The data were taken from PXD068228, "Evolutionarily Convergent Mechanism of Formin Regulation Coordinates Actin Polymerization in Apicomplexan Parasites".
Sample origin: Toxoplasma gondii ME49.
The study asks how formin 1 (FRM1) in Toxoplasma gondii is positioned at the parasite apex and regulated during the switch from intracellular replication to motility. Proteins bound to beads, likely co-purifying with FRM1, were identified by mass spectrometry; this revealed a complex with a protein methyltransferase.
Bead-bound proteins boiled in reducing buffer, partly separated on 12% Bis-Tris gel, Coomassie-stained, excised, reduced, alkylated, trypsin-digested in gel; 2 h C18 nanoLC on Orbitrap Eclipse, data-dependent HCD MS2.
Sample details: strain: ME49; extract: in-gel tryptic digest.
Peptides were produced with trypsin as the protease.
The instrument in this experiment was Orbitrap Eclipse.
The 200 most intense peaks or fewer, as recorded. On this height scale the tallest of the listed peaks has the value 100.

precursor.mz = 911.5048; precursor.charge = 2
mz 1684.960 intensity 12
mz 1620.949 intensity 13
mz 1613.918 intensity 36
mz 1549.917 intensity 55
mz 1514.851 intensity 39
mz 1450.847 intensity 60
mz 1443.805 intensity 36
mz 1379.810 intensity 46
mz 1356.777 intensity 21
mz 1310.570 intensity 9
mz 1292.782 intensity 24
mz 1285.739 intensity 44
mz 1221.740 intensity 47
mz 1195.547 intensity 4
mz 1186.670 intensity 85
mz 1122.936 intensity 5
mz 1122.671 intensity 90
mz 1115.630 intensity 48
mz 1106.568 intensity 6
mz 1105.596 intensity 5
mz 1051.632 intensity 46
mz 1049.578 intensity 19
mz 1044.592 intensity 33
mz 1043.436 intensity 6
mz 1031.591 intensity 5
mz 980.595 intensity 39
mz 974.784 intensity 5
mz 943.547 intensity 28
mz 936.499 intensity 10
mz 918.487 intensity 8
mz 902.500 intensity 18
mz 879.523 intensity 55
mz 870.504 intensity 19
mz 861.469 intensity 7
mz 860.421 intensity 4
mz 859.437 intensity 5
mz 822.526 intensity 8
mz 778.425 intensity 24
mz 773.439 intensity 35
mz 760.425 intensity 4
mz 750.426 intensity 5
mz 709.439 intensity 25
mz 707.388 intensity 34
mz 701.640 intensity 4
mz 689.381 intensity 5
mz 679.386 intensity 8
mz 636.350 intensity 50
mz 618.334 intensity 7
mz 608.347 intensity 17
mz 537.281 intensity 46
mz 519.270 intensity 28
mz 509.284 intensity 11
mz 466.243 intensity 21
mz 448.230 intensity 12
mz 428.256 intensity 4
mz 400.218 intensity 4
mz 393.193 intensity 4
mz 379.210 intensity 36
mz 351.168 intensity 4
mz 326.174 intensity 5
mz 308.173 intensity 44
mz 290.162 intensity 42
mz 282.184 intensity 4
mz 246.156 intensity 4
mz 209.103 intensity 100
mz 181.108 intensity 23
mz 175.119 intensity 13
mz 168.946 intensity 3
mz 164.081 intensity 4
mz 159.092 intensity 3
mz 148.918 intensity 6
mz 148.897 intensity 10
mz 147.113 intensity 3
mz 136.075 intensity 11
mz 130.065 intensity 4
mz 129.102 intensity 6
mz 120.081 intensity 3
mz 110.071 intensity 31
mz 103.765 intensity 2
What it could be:
1) HAVASAVAATGLPALVM(+15.99)AR (99%)
Mods: oxidation on M17 | Elemental formula: C79H136N24O23S | Theoretical neutral mass: 1820.9931 Da | Explained intensity: 86% | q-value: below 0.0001 | Protein match: Ribosomal protein RPL4 (RPL4, S8ESF3) | Position in protein: 154-172 | Precursor neutral mass: 1820.995 Da | Order taken from the database: P13-V16
Marked peaks:
110.071  imm. H
175.119  y1
181.108  a2
209.103  b2
246.156  y2
282.184  internal LPA
290.162  b3-H2O
308.173  b3
379.210  b4
393.193  y3
448.230  b5-H2O
466.243  b5
509.284  a6
519.270  b6-H2O
537.281  b6
618.334  b7-H2O
636.350  b7
689.381  b8-H2O
707.388  b8
709.439  y7-CH4SO
750.426  a9
773.439  y7
778.425  b9
822.526  y8-CH4SO
861.469  b10-H2O
902.500  p-H2O^2+
918.487  b11-H2O
936.499  b11
943.547  y9
980.595  y10-CH4SO
1044.592  y10
1049.578  b12
1051.632  y11-CH4SO
1115.630  y11
1122.671  y12-CH4SO
1186.670  y12
1221.740  y13-CH4SO
1285.739  y13
1292.782  y14-CH4SO
1356.777  y14
1379.810  y15-CH4SO
1443.805  y15
1450.847  y16-CH4SO
1514.851  y16
1549.917  y17-CH4SO
1613.918  y17
1620.949  y18-CH4SO
1684.960  y18